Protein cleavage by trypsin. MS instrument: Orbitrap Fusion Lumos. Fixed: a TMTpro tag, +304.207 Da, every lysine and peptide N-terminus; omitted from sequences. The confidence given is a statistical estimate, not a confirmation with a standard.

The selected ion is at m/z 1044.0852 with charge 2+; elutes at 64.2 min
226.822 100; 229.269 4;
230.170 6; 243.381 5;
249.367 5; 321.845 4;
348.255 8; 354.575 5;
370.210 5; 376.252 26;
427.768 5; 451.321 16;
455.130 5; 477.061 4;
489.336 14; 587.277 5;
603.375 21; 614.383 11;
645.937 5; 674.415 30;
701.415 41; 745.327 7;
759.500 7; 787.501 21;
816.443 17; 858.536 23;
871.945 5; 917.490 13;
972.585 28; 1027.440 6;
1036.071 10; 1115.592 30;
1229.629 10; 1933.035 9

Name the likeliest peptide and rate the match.
AINALANPTTN[Deamidated]SYK, probability 0.99

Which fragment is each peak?
a1 (348.255); NALA internal (370.210); b1 (376.252); y1 (451.321); b2 (489.336); b3 (603.375); y2 (614.383); b4 (674.415); y3 (701.415); a5 (759.500); b5 (787.501); y4 (816.443); b6 (858.536); y5 (917.490); b7 (972.585); y7 (1115.592); y8 (1229.629)